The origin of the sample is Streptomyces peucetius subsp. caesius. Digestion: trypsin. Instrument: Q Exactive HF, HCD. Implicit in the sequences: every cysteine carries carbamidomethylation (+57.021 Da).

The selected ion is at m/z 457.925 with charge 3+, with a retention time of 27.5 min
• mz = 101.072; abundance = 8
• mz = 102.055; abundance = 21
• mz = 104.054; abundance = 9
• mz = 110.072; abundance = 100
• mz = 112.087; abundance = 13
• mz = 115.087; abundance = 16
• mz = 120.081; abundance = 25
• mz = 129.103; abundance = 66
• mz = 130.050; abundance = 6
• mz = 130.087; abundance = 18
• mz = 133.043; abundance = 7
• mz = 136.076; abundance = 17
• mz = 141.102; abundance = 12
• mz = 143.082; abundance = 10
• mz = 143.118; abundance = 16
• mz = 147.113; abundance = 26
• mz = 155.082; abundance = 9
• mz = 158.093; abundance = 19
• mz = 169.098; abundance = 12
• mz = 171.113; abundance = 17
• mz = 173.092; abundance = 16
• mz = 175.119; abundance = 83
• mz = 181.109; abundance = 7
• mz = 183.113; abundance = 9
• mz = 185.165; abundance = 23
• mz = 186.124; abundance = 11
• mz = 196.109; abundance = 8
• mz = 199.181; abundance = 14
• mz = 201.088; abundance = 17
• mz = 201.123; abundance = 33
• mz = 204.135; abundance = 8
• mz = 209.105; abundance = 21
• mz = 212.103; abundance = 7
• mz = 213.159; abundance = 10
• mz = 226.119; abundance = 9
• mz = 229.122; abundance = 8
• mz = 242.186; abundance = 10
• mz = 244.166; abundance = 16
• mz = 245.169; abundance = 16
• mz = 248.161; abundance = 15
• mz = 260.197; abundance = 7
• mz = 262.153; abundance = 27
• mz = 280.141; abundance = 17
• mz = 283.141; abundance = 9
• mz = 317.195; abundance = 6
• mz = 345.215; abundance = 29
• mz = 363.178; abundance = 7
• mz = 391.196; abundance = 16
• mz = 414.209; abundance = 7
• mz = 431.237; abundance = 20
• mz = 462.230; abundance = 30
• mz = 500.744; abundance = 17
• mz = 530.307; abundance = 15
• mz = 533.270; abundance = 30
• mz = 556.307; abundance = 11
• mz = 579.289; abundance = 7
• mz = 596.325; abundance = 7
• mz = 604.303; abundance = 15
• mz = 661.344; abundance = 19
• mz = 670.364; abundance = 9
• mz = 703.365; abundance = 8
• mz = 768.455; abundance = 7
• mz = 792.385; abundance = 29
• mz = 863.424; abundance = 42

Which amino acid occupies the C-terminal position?
Arginine (R)

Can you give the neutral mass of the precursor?
Subtract 1.00728 from the m/z and multiply the result by 3: 1370.753 Da.

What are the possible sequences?
VLKGIGAEAAAESR - 99%

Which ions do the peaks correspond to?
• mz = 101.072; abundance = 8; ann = ?
• mz = 102.055; abundance = 21; ann = E immonium
• mz = 104.054; abundance = 9; ann = ?
• mz = 110.072; abundance = 100; ann = ?
• mz = 112.087; abundance = 13; ann = R-NH3 immonium
• mz = 115.087; abundance = 16; ann = ?
• mz = 120.081; abundance = 25; ann = ?
• mz = 129.103; abundance = 66; ann = ?
• mz = 130.050; abundance = 6; ann = ?
• mz = 130.087; abundance = 18; ann = ?
• mz = 133.043; abundance = 7; ann = ?
• mz = 136.076; abundance = 17; ann = ?
• mz = 141.102; abundance = 12; ann = ?
• mz = 143.082; abundance = 10; ann = ?
• mz = 143.118; abundance = 16; ann = ?
• mz = 147.113; abundance = 26; ann = ?
• mz = 155.082; abundance = 9; ann = ?
• mz = 158.093; abundance = 19; ann = y1-NH3
• mz = 169.098; abundance = 12; ann = ?
• mz = 171.113; abundance = 17; ann = ?
• mz = 173.092; abundance = 16; ann = ?
• mz = 175.119; abundance = 83; ann = y1
• mz = 181.109; abundance = 7; ann = ?
• mz = 183.113; abundance = 9; ann = ?
• mz = 185.165; abundance = 23; ann = a2
• mz = 186.124; abundance = 11; ann = ?
• mz = 196.109; abundance = 8; ann = ?
• mz = 199.181; abundance = 14; ann = ?
• mz = 201.088; abundance = 17; ann = ?
• mz = 201.123; abundance = 33; ann = ?
• mz = 204.135; abundance = 8; ann = ?
• mz = 209.105; abundance = 21; ann = ?
• mz = 212.103; abundance = 7; ann = ?
• mz = 213.159; abundance = 10; ann = b2
• mz = 226.119; abundance = 9; ann = ?
• mz = 229.122; abundance = 8; ann = ?
• mz = 242.186; abundance = 10; ann = ?
• mz = 244.166; abundance = 16; ann = ?
• mz = 245.169; abundance = 16; ann = ?
• mz = 248.161; abundance = 15; ann = ?
• mz = 260.197; abundance = 7; ann = ?
• mz = 262.153; abundance = 27; ann = y2
• mz = 280.141; abundance = 17; ann = ?
• mz = 283.141; abundance = 9; ann = ?
• mz = 317.195; abundance = 6; ann = ?
• mz = 345.215; abundance = 29; ann = ?
• mz = 363.178; abundance = 7; ann = ?
• mz = 391.196; abundance = 16; ann = y3
• mz = 414.209; abundance = 7; ann = ?
• mz = 431.237; abundance = 20; ann = ?
• mz = 462.230; abundance = 30; ann = y4
• mz = 500.744; abundance = 17; ann = ?
• mz = 530.307; abundance = 15; ann = ?
• mz = 533.270; abundance = 30; ann = y5
• mz = 556.307; abundance = 11; ann = ?
• mz = 579.289; abundance = 7; ann = ?
• mz = 596.325; abundance = 7; ann = ?
• mz = 604.303; abundance = 15; ann = y6
• mz = 661.344; abundance = 19; ann = ?
• mz = 670.364; abundance = 9; ann = ?
• mz = 703.365; abundance = 8; ann = ?
• mz = 768.455; abundance = 7; ann = b8
• mz = 792.385; abundance = 29; ann = ?
• mz = 863.424; abundance = 42; ann = ?

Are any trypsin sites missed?
Yes, 1; the enzyme did not cut after K3.

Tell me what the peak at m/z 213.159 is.
The ion b2 accounts for m/z 213.159: the first 2 residues (VL), charge 1+.

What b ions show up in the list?
b2 and b8.

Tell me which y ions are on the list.
y1, y2, y3, y4, y5 and y6.